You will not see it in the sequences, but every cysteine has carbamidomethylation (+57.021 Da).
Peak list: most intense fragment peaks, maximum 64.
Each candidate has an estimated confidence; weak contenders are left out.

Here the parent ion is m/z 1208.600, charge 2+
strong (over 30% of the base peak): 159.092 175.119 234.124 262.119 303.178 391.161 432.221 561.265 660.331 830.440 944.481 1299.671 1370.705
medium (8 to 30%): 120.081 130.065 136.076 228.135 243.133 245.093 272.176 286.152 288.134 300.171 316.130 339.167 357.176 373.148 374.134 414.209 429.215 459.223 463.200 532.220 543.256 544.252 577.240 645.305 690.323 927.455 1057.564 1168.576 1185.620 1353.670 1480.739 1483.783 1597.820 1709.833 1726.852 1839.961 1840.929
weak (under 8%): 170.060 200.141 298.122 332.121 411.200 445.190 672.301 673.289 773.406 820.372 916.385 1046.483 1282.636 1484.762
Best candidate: NFEWLENLANQLNGIVEEQR (99%)
PTMs: none
Molecular formula: C106H162N30O35
Matched intensity: 90%
Protein: HN-S family DNA-binding protein (PMIP26, B1VJ65)
Interpreted peaks: 175.12 y1 | 303.18 y2 | 432.22 y3 | 561.27 y4 | 660.33 y5 | 773.41 y6 | 830.44 y7 | 944.48 y8 | 1057.56 y9 | 1185.62 y10 | 1299.67 y11 | 1370.71 y12 | 1483.78 y13 | 1597.82 y14 | 1726.85 y15 | 1839.96 y16 | 262.12 b2 | 391.16 b3 | 577.24 b4 | 690.32 b5 | 1046.48 b8 | 286.15 y2-NH3 | 414.21 y3-H2O | 543.26 y4-H2O | 927.46 y8-NH3 | 1282.64 y11-NH3 | 1353.67 y12-NH3 | 1709.83 y15-NH3 | 245.09 b2-NH3 | 373.15 b3-H2O | 374.13 b3-NH3 | 673.29 b5-NH3 | 916.39 b7-NH3 | 234.12 a2 | 200.14 int. NL-CO | 228.14 int. NL | 243.13 int. LE | 272.18 int. WL-CO | 288.13 int. EW-CO | 300.17 int. WL | 316.13 int. EW | 339.17 int. LEN-H2O | 357.18 int. LEN | 411.20 int. EWL-H2O | 429.22 int. EWL | 445.19 int. FEW-H2O | 463.20 int. FEW | 120.08 imm(F) | 159.09 imm(W)

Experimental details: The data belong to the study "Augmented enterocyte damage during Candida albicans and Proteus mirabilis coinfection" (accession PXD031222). Species in the dataset: Candida albicans and Proteus mirabilis HI4320. Sample details: strain: HI4320; medium: KBM cell culture medium; treatment: none (unconditioned medium); time: 5 h. Proteins were digested with trypsin. Acquisition was done on Q Exactive HF.